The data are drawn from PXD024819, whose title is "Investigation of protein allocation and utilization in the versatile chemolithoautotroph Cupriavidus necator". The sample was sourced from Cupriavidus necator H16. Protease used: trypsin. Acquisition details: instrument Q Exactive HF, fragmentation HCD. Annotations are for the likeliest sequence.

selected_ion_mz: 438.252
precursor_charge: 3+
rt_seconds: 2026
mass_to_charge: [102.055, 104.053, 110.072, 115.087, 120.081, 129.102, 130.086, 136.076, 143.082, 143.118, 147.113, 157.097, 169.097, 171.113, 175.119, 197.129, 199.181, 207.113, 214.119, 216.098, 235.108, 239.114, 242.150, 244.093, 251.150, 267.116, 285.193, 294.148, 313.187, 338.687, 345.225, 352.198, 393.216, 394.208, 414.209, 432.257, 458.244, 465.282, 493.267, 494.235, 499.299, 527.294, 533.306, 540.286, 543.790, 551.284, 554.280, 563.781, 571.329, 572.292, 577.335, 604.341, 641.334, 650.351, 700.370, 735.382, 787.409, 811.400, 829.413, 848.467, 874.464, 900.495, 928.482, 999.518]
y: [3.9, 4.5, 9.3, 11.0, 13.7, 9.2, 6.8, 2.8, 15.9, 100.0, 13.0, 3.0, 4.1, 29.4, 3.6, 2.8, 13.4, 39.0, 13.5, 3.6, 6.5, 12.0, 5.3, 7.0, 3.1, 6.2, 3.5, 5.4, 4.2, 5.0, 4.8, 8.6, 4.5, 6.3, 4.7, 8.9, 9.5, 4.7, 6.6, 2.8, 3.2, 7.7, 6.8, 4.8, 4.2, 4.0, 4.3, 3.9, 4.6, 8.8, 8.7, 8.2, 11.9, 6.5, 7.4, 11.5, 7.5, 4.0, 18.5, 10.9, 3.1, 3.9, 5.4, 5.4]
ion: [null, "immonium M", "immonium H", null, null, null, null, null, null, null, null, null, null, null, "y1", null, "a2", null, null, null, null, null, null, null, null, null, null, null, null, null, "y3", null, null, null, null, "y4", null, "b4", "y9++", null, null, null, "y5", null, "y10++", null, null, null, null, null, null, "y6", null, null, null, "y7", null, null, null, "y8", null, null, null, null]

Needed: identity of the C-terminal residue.
R = arginine.

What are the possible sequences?
  LITHIMATSGLR (almost certain)
Another precursor seems to contribute: GINELHVEAGFK, 3+, precursor 438.57. Ions: y1 147.113, b2 171.113, y5 551.284, y6 650.351, y7 787.409, y8 900.495